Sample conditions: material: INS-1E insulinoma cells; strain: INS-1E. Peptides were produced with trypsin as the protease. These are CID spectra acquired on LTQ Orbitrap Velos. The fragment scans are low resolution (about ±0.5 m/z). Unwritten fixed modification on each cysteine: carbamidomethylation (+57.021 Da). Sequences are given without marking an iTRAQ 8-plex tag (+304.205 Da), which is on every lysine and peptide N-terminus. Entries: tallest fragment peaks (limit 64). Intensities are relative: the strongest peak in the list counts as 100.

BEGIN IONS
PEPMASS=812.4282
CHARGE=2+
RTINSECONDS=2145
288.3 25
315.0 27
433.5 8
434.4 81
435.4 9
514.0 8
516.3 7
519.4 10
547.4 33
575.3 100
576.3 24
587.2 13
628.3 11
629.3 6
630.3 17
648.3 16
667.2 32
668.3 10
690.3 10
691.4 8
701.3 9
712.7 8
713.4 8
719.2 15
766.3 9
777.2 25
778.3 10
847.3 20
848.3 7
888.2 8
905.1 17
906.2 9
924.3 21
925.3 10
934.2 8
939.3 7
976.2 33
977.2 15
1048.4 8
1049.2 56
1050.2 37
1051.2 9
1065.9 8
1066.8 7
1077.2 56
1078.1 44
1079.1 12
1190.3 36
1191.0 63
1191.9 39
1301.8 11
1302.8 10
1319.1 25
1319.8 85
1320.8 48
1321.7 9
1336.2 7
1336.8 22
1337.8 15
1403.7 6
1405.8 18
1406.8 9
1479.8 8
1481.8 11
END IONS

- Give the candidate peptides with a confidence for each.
  EITAQSDASEIR 0.99

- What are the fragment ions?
  434.4 b1, 435.4 b1 M+1, 519.4 a2, 547.4 b2, 575.3 y5, 576.3 y5 M+1, 630.3 b3-18, 648.3 b3, 690.3 y6, 701.3 b4-18, 719.2 b4, 777.2 y7, 778.3 y7 M+1, 847.3 b5, 848.3 b5 M+1, 888.2 y8-17, 905.1 y8, 906.2 y8 M+1, 934.2 b6, 976.2 y9, 977.2 y9 M+1, 1049.2 b7, 1050.2 b7 M+1, 1077.2 y10, 1078.1 y10 M+1, 1190.3 y11

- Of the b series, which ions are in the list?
  b1, b2, b3, b4, b5, b6 and b7.

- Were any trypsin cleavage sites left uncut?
  No missed sites.

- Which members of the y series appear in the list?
  y5, y6, y7, y8, y9, y10 and y11.